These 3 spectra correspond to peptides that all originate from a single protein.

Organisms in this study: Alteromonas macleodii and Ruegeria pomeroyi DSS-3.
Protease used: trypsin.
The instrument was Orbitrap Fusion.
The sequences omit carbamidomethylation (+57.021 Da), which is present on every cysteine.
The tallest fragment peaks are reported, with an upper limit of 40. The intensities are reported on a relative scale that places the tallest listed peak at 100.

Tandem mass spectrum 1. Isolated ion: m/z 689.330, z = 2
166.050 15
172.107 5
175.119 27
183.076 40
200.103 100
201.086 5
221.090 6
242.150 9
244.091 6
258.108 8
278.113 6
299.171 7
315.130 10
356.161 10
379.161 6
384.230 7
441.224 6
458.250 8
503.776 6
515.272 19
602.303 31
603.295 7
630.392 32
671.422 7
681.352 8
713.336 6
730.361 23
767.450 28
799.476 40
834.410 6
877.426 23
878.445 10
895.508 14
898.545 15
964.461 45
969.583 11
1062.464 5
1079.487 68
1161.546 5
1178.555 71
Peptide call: AQVDSFQSGPWR
Posterior probability: 0.99
Close rivals: nothing close
Peak annotations: 200.103 b2+, 1178.555 y10+, 1079.487 y9+, 964.461 y8+, 183.076 b2-NH3+, 602.303 y5+, 175.119 y1+, 877.426 y7+, 730.361 y6+, 515.272 y4+, 458.250 y3+, 299.171 b3+, 713.336 y6-NH3+, 441.224 y3-NH3+, 172.107 a2+, 1062.464 y9-NH3+
Apparently also in the isolation window: YGGEAVGAGNILVR (2+), giving 221.090 b2+, 278.113 b3+, 671.422 y6+, 799.476 y8+, 898.545 y9+, 969.583 y10+

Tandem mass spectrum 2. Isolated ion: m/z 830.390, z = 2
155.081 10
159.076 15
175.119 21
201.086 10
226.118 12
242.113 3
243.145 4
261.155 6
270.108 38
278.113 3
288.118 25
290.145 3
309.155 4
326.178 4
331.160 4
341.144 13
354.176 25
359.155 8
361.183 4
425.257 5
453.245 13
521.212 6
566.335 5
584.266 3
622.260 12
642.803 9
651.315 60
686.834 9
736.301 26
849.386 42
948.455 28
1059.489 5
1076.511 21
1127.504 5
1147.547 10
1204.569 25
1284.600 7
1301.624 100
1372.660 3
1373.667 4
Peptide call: GTEAPGAQVLNTCADR
Posterior probability: 0.99
Close rivals: nothing close
Peak annotations: 1301.624 y12+, 651.315 y12++, 849.386 y7+, 270.108 b3-H2O+, 948.455 y8+, 736.301 y6+, 354.176 PGAQ internal, 1204.569 y11+, 288.118 b3+, 175.119 y1+, 1076.511 y9+, 159.076 b2+, 453.245 PGAQV internal, 341.144 b4-H2O+, 226.118 APG internal, 622.260 y5+, 155.081 PG internal, 201.086 EA internal, 1147.547 y10+, 642.803 y12-NH3++, 686.834 y13++, 359.155 b4+, 1284.600 y12-NH3+, 521.212 y4+, 1059.489 y9-NH3+, 361.183 y3+, 1373.667 y13+ isotope, 331.160 a4+, 584.266 b7+, 1372.660 y13+, 290.145 y2+

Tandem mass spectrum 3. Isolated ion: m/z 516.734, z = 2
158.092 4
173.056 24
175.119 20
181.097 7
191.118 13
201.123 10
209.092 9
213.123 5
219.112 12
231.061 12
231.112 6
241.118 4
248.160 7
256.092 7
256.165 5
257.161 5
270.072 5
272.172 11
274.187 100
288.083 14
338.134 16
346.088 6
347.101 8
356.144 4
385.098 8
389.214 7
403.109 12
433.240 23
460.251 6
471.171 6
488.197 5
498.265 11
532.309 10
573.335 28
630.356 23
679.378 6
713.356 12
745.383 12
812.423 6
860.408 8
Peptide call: GDDDLGADVR
Posterior probability: 0.99
Close rivals: nothing close
Peak annotations: 274.187 y2+, 173.056 b2+, 630.356 y6+, 175.119 y1+, 288.083 b3+, 745.383 y7+, 231.061 DD internal, 403.109 b4+, 860.408 y8+, 385.098 b4-H2O+, 389.214 y3+, 346.088 DDD internal, 460.251 y4+, 257.161 y2-NH3+, 270.072 b3-H2O+, 158.092 y1-NH3+

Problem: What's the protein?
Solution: Metallo-beta-lactamase family protein (SPO2038, Q5LRT6, Ruegeria pomeroyi).

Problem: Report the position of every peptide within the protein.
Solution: AQVDSFQSGPWR (2-13), GTEAPGAQVLNTCADR (138-153), GDDDLGADVR (159-168).

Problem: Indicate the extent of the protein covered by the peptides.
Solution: covered=38; length=261 residues; coverage=15%